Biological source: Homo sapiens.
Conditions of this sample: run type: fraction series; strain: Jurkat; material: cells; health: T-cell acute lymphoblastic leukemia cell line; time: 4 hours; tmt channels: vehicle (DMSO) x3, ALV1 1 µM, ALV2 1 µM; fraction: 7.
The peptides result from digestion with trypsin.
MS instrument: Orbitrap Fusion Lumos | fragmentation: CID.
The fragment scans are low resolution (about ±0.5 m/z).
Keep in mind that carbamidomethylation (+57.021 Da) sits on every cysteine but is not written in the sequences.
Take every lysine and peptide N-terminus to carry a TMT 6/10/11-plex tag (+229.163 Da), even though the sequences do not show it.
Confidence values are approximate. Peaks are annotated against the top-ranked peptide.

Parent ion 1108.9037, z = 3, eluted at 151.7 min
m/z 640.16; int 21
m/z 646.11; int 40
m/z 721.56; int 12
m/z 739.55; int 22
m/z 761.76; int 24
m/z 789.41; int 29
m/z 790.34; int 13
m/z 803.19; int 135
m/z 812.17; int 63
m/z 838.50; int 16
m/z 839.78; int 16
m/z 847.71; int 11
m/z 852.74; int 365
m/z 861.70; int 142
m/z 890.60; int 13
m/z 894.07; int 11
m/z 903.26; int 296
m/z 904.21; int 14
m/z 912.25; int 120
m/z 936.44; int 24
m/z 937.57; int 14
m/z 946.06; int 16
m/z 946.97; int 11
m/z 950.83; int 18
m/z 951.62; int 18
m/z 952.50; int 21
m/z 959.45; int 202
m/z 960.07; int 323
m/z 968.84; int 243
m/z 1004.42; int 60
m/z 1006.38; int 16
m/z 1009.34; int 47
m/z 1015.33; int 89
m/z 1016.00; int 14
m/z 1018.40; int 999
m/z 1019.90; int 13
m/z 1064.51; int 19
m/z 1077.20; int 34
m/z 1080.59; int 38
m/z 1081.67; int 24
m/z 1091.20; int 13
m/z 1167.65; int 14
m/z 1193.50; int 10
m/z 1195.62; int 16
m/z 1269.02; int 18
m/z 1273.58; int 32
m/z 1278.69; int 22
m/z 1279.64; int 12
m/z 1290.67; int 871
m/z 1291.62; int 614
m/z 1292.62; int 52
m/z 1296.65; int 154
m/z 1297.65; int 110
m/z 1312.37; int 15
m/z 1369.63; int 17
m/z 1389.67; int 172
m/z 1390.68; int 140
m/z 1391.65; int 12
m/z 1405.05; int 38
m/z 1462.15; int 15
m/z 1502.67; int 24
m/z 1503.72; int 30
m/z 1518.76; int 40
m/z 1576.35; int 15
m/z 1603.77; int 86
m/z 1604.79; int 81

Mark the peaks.
ion	m/z
y7	789.41
y8	936.44
y11	1290.67
y12	1389.67
y13	1502.67
y14	1603.77
y18²⁺	1015.33
b7	1080.59
b9	1296.65
b12²⁺	812.17
b13²⁺	861.70
b14²⁺	912.25
b15²⁺	968.84
b16²⁺	1018.40
b23²⁺	1405.05
y11-NH3	1273.58
b9-H2O	1278.69
b11-H2O	1503.72
b13-H2O²⁺	852.74
b15-H2O²⁺	959.45
y7+i	790.34
y8+i	937.57
b7+i	1081.67
b9-H2O+i	1279.64
y11+i	1291.62
b9+i	1297.65
y12+i	1390.68

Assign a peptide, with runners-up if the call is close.
- HTEQLLESEPQTVTLVPEQFSNANIDR, probability 0.99

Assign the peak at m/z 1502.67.
That peak, m/z 1502.67, is y13: the last 13 residues (LVPEQFSNANIDR), charge 1+.